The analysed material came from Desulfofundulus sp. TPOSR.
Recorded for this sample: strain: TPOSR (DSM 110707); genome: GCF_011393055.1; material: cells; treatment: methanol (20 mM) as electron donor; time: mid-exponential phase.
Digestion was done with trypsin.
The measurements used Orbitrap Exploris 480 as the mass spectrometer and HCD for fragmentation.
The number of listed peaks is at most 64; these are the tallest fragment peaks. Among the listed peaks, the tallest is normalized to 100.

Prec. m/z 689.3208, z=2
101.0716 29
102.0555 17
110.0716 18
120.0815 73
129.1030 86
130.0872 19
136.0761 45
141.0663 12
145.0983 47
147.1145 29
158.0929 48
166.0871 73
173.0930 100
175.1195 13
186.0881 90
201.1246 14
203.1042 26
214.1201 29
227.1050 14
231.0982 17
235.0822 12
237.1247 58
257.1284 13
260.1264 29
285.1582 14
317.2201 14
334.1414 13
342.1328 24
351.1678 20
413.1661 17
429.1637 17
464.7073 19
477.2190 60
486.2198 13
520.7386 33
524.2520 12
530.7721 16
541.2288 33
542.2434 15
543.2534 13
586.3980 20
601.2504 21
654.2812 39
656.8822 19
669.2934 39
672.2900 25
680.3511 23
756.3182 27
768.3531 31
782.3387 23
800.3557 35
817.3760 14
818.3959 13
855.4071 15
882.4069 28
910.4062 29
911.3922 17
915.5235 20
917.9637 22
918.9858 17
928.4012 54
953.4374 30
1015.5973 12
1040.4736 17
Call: TASPEDAQQVNAF
Reliability: near certain
Molecular formula: C58H88N16O23
Calculated monoisotopic mass: 1376.6208 Da
Error: +4.5 ppm
Protein match: Triosephosphate isomerase (tpiA, A0A1M6C4Q7)
Protein positions: 177-189
Observed mass: 1376.627 Da
Peptide ends: one end was not made by the enzyme
Peaks accounted for:
  166.0871 y1
  237.1247 y2
  351.1678 y3
  173.0930 b2
  260.1264 b3
  486.2198 b5
  601.2504 b6
  672.2900 b7
  800.3557 b8
  928.4012 b9
  334.1414 y3-NH3
  654.2812 b7-H2O
  782.3387 b8-H2O
  910.4062 b9-H2O
  911.3922 b9-NH3
  145.0983 a2
  285.1582 internal VNA
  342.1328 internal PED
  413.1661 internal PEDA
  429.1637 internal SPED
  541.2288 internal PEDAQ
  101.0716 immonium Q
  102.0555 immonium E
  120.0815 immonium F